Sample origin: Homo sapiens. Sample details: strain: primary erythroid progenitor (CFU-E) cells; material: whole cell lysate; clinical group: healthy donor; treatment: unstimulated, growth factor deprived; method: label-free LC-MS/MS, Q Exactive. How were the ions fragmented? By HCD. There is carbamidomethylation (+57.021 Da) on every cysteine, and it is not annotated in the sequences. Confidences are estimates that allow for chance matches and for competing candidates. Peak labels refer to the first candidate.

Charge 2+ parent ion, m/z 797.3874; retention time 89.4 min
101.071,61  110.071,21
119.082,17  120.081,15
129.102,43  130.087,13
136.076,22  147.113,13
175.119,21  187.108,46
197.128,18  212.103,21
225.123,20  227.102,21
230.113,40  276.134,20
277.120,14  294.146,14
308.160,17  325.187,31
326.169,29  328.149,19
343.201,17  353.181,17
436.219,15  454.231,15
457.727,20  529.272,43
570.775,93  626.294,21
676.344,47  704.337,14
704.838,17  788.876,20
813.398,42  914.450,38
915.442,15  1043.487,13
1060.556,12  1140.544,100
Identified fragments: y2 +PA = 187.11; y5 +GRE = 529.27; y6 +F = 676.34; y7 +H = 813.40; y8 +T = 914.45; y8^2+ = 457.73; y9 +E = 1043.49; y10 +P = 1140.54; y10^2+ = 570.78; b2 +[Gln->pyro-Glu]-QL = 225.12; b3 +T = 326.17; b4 +Q = 454.23; b12^2+ = 704.34; y11-17^2+ = 626.29; b3-18 = 308.16; b4-18 = 436.22; a2 = 197.13; precursor-17^2+ = 788.88; internal TQ-18 = 212.10; internal PE = 227.10; internal TQ = 230.11; internal PET = 328.15; imm(Q) = 101.07; imm(H) = 110.07; imm(F) = 120.08; b12^2+ 13C = 704.84
Shortlist:
  [Gln->pyro-Glu]-QLTQPETHFGREPA | confident, 99%
Mods: cyclisation to pyroglutamate on the N-terminus | Bond coverage: 9 of 13 | Protein: Drebrin-like protein (DBNL, Q9UJU6) | Taxon: Homo sapiens | Measured neutral mass: 1592.760 Da | Order not shown by the fragments: Q1-L2, G10-E12, P13-A14